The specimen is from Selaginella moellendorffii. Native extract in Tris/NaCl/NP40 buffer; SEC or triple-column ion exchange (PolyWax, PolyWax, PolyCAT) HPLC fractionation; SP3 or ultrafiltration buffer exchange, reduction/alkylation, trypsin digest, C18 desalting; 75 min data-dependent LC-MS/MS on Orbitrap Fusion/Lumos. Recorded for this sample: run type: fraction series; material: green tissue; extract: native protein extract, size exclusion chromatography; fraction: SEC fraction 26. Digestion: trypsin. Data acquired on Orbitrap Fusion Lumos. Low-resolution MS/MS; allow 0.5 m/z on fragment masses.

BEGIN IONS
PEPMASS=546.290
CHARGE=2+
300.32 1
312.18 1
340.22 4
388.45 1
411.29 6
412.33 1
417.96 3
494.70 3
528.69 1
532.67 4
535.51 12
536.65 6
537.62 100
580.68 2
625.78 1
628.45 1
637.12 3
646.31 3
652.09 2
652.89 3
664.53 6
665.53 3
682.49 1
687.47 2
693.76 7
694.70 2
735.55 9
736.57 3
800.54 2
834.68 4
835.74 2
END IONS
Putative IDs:
- QEVAEFIQK | 0.99
Matched intensity: 79%; Bond coverage: 5 of 8; Protein match: Aminotransferase class I/classII large domain-containing protein (SELMODRAFT_145611, D8RBH6); Observed mass: 1090.565 Da
What each peak is: 537.62 = parent-H2O^2, 535.51 = y4, 735.55 = y6, 664.53 = y5, 411.29 = b4-NH3, 834.68 = y7, 340.22 = b3-NH3, 736.57 = y6 isotope, 417.96 = y7^2, 665.53 = y5 isotope, 687.47 = b6-NH3, 800.54 = b7-NH3, 835.74 = y7 isotope, 388.45 = y3, 412.33 = b4-NH3 isotope